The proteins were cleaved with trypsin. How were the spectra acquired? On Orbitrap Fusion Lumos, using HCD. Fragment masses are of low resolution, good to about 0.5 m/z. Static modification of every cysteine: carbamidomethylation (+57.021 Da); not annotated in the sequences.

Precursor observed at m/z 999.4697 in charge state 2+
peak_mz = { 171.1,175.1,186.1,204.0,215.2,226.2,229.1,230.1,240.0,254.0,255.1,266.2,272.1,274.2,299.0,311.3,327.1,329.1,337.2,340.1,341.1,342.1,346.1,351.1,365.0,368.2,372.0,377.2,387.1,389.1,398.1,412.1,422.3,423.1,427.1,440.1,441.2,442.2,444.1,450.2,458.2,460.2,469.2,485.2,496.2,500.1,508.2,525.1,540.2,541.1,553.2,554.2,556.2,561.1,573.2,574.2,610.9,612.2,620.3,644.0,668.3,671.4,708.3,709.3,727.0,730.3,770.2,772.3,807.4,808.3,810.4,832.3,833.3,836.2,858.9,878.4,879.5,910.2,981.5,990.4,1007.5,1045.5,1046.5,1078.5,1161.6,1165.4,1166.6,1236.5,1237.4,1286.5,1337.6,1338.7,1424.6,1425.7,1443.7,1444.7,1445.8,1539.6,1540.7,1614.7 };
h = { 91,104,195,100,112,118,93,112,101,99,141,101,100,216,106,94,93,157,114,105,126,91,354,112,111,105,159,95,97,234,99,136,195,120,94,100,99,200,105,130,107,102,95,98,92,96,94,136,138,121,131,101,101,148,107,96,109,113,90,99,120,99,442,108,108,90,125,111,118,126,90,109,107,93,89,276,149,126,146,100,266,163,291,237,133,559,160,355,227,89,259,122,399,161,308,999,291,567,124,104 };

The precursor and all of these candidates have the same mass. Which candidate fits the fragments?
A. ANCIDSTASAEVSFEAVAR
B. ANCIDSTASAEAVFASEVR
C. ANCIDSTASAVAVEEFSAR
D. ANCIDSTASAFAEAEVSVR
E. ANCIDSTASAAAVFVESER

It is B, ANCIDSTASAEAVFASEVR.

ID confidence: 99%
What each peak is: [(175.1, "y1"), (186.1, "b2"), (274.2, "y2"), (329.1, "b3-NH3"), (346.1, "b3"), (442.2, "b4-NH3"), (556.2, "b5-H2O"), (561.1, "y5"), (574.2, "b5"), (708.3, "y6"), (709.3, "y6 isotope"), (807.4, "y7"), (878.4, "y8"), (879.5, "y8 isotope"), (990.4, "parent-H2O++"), (1007.5, "y9"), (1078.5, "y10"), (1165.4, "y11"), (1166.6, "y11 isotope"), (1236.5, "y12"), (1237.4, "y12 isotope"), (1337.6, "y13"), (1338.7, "y13 isotope"), (1424.6, "y14"), (1425.7, "y14 isotope"), (1539.6, "y15"), (1540.7, "y15 isotope")]